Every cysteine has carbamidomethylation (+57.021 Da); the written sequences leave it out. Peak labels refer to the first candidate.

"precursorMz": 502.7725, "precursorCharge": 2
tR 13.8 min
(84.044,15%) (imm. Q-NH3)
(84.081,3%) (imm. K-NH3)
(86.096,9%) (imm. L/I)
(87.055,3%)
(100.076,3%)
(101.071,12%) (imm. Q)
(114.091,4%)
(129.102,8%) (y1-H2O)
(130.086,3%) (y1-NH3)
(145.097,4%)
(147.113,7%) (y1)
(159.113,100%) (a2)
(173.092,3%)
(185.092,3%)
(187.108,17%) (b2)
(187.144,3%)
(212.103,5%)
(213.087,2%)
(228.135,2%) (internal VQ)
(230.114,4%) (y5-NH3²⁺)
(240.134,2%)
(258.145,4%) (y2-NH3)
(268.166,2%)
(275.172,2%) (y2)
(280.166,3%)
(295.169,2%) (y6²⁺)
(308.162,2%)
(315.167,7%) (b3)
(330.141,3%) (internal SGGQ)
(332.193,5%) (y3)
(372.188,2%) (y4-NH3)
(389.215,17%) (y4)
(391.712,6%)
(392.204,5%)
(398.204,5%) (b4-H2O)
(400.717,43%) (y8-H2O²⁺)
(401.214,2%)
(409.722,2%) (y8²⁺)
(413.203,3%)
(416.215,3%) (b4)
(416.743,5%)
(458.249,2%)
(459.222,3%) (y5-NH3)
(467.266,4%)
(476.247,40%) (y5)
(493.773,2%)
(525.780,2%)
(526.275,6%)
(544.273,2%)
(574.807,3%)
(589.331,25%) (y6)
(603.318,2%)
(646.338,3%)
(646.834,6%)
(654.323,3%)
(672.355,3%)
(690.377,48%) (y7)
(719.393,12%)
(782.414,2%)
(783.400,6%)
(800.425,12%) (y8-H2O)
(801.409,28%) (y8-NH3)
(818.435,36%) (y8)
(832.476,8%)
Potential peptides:
1. SVQTLSGGQK, near certain, 99%
Mods: none
Molecular formula: C41H73N13O16
Monoisotopic mass: 1003.5298 Da
Mass error: +0.6 ppm
Cleavages seen: 8 of 9
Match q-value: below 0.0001
From protein: ABC transporter I member 10 (KIW84_052005, A0A9D4WQY7)
Species: Pisum sativum
Neutral mass: 1003.530 Da
Order not fixed by the main ion series: S1-V2

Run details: The sample is from Lathyrus oleraceus. Conditions of this sample: material: chloroplast membrane fraction; extract: sucrose gradient membrane fraction, in-gel tryptic digest. Proteolysis was carried out with trypsin. The mass spectrometer was Orbitrap Eclipse.